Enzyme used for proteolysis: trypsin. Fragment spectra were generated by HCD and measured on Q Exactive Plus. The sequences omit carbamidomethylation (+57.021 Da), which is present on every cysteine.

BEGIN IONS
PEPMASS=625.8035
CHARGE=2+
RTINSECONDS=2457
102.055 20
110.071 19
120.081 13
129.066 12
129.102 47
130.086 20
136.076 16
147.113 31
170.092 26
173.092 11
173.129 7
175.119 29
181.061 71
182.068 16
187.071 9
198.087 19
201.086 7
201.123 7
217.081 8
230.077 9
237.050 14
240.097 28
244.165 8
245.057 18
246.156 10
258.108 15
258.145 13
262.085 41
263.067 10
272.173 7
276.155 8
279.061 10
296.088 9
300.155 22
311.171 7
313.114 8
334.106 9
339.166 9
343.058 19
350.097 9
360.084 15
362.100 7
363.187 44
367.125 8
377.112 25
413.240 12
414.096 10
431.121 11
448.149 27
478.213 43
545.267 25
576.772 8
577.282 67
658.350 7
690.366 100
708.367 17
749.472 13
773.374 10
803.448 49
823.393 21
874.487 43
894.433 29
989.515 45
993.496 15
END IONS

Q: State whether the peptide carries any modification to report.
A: Yes. On the peptide: oxidation on M2.

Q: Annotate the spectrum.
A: 102.055 = imm. E; 129.102 = y1-H2O; 130.086 = y1-NH3; 147.113 = y1; 187.071 = int DA; 198.087 = b2-CH4SO; 217.081 = int SE; 245.057 = b2-NH3; 258.145 = y2-H2O; 262.085 = b2; 276.155 = y2; 300.155 = int DAI; 313.114 = b3-CH4SO; 334.106 = int M(ox)DA; 360.084 = b3-NH3; 363.187 = y3; 377.112 = b3; 413.240 = int DAII; 431.121 = b4-NH3; 448.149 = b4; 478.213 = y4; 577.282 = y5; 690.366 = y6; 803.448 = y7; 874.487 = y8; 989.515 = y9

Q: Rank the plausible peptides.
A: NM(ox)DAIIVDSEK
Reliability: 0.99
Alternatives: none found

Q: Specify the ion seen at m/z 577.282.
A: m/z 577.282 = y5; the last 5 residues (VDSEK), charge 1+.

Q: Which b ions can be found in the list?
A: b2, b3 and b4.